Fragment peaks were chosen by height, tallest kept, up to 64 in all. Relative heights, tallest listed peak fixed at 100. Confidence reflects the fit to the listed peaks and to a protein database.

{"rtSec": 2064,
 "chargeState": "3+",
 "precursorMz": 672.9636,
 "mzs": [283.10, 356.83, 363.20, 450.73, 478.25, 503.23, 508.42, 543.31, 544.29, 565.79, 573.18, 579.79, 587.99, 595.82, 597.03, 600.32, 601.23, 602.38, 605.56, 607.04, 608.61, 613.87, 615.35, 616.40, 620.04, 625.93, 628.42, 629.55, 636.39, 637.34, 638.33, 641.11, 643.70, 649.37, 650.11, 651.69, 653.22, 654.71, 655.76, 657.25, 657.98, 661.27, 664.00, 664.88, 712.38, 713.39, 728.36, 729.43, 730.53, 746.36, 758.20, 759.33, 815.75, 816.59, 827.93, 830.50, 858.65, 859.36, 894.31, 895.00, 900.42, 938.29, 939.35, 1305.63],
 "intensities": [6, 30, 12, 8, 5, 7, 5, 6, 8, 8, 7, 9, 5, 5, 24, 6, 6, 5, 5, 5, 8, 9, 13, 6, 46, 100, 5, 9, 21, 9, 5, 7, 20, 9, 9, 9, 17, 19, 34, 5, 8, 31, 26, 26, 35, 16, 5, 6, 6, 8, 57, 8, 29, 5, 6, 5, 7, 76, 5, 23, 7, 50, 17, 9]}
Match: AASASDGWGKGEGMPHDGMR
Est. probability: 0.99
Other possibilities: n/a
Mods: none; Elemental formula: C82H125N27O29S2; Bonds covered: 14 of 19; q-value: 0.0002; Order not fixed by the main ion series: G9-E12, G18-R20
Peak identities: 283.10 -> b4-H2O, 356.83 -> y6++, 363.20 -> y3, 450.73 -> y8++, 478.25 -> y4, 503.23 -> b6, 573.18 -> y16+++, 587.99 -> b13++, 597.03 -> y17+++, 615.35 -> y5, 616.40 -> y5 13C, 625.93 -> y18+++, 636.39 -> y12++, 649.37 -> y19+++, 653.22 -> b14++, 712.38 -> y6, 713.39 -> y6 13C, 728.36 -> b8-H2O, 729.43 -> y13++, 746.36 -> b8, 758.20 -> y14++, 815.75 -> y15++, 827.93 -> b17++, 859.36 -> y16++, 894.31 -> y17++, 900.42 -> y8, 938.29 -> y18++, 1305.63 -> b14

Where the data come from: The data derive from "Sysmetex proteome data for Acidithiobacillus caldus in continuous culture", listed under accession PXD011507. Species: Acidithiobacillus caldus. Experimental condition: strain: DSM 8584; genome: GCF_000175575.2; setting: axenic continuous culture, 38 °C; medium: Mackintosh basal salt medium with 5 mM potassium tetrathionate, pH 2.0. Proteolysis was carried out with trypsin. The peptide ions were fragmented by CID; the mass spectrometer was LTQ Orbitrap Elite. Fragment m/z values are accurate only to about 0.5.